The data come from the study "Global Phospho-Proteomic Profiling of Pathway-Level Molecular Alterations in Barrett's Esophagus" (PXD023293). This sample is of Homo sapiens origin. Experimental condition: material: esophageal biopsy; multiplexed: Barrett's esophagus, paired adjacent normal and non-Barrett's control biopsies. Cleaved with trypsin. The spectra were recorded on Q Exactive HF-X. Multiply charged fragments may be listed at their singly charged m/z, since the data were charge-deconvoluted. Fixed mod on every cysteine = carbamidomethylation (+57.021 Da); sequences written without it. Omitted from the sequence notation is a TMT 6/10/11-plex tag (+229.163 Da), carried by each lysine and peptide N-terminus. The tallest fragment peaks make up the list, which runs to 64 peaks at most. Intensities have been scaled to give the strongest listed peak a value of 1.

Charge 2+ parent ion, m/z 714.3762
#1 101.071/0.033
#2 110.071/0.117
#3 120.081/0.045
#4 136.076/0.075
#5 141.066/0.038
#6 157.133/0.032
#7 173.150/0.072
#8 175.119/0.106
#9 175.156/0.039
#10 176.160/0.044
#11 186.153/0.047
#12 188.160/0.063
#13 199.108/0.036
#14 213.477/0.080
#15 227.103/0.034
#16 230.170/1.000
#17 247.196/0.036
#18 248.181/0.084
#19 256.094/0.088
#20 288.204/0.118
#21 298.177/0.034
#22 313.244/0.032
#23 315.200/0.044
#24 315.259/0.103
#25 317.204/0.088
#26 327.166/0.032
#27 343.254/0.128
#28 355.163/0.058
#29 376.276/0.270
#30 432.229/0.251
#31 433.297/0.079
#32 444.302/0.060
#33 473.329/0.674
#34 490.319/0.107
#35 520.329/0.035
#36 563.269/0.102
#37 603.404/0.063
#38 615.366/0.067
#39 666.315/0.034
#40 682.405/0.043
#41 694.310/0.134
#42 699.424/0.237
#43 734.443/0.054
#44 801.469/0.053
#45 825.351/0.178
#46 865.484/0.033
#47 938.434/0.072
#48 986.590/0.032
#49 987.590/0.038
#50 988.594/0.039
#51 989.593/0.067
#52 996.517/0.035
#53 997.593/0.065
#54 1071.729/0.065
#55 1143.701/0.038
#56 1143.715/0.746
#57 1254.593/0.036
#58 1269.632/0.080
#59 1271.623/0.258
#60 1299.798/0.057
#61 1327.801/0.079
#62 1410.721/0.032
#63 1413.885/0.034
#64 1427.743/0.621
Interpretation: SDMMMINK (99%)
Modifications: only the fixed ones
Formula: C54[13C]8H108N12[15N]2O17S3
Mass error: -0.7 ppm
Share of listed intensity explained: 40%
Bonds covered: 7 of 7
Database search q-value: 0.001
Species: Homo sapiens
Peptide ends: one end was not made by the enzyme
Order taken from the database: none
Fragment assignments: 376.276: y1, 490.319: y2, 603.404: y3, 734.443: y4, 865.484: y5, 996.517: y6, 317.204: b1, 432.229: b2, 563.269: b3, 694.310: b4, 825.351: b5, 938.434: b6, 666.315: a4, 1427.743: precursor, 230.170: tag ion